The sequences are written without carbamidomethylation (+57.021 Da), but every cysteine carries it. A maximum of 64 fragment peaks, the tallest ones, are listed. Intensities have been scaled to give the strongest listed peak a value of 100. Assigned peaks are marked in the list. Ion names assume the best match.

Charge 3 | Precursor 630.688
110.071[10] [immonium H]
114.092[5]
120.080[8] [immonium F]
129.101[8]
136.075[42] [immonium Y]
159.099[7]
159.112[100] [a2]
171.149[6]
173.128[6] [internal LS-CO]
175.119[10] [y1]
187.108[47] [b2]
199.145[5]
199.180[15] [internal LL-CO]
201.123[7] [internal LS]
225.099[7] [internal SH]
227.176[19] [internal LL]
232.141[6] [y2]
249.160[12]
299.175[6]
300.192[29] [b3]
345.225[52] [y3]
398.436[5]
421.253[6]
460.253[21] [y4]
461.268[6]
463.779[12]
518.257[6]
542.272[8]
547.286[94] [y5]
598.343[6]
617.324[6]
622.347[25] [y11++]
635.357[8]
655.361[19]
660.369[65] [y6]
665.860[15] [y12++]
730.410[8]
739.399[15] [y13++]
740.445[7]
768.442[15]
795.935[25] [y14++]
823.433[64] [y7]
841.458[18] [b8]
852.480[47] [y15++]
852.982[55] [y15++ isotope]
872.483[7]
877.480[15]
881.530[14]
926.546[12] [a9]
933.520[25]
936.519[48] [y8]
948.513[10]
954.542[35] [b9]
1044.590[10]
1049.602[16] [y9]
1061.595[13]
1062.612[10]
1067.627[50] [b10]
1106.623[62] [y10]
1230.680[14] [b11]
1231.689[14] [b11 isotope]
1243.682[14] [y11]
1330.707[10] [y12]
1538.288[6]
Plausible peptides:
- SVLLFSHGLLYLSDLGR, probability 99%
Modifications: none; Chemical formula: C88H140N22O24; Calculated mass: 1889.0411 Da; Matched intensity: 80%; Bond coverage: 15 of 16; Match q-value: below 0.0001; Residues the ladder does not order: S1-V2
Probable second peptide in the scan: VVLAFLVDLDR/2 at m/z 630.37, with b2 199.145, y4 518.257, y5 617.324, y6 730.410, y7 877.480, y8 948.513, y9 1061.595

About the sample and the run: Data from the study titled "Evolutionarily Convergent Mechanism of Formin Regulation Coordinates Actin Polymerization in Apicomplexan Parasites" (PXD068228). The sample material stems from Toxoplasma gondii ME49. Recorded for this sample: strain: ME49; extract: in-gel tryptic digest. The peptides result from digestion with trypsin. The measurements were made on Orbitrap Eclipse.